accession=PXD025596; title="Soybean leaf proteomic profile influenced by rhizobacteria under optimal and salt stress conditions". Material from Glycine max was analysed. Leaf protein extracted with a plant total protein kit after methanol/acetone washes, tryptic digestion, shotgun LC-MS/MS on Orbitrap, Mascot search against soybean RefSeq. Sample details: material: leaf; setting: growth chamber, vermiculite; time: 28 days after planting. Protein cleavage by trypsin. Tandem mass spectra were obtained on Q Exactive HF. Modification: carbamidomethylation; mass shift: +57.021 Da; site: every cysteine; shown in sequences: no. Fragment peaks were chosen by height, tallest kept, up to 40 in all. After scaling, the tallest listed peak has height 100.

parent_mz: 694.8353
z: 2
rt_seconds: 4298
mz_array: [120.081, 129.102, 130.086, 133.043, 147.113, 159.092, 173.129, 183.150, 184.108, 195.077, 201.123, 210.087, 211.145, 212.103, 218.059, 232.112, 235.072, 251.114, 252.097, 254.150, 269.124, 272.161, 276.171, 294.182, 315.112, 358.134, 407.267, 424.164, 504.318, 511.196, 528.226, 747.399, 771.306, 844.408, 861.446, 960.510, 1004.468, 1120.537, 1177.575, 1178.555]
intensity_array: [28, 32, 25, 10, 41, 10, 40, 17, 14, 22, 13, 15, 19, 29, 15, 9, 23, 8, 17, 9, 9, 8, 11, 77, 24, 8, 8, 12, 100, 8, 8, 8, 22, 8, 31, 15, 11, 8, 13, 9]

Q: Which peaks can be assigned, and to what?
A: 120.081 imm(F) | 129.102 y1-H2O | 130.086 y1-NH3 | 133.043 imm(C(cam)) | 147.113 y1 | 183.150 int PI-CO | 184.108 a2 | 195.077 b2-NH3 | 211.145 int PI | 212.103 b2 | 218.059 int GC | 251.114 b3-H2O | 252.097 b3-NH3 | 269.124 b3 | 276.171 y2-H2O | 294.182 y2 | 315.112 int PGC | 358.134 int NQD | 407.267 y3 | 504.318 y4 | 511.196 b5-NH3 | 528.226 b5 | 747.399 y6 | 844.408 y7-NH3 | 861.446 y7 | 960.510 y8 | 1120.537 y9 | 1177.575 y10

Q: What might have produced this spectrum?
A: NPGCVNQDPIFK (prob. 0.99)

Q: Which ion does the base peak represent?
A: The ion y4 accounts for m/z 504.318: the last 4 residues (PIFK), charge 1+.

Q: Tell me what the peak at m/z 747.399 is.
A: The peak at m/z 747.399 is assigned to y6, which represents the last 6 residues (QDPIFK), charge 1+.

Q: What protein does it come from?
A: Chlorophyll a-b binding protein, chloroplastic (GLYMA_04G167900, A0A0R0K962), residues 162 to 173.

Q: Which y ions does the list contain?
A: y1, y2, y3, y4, y6, y7, y8, y9 and y10.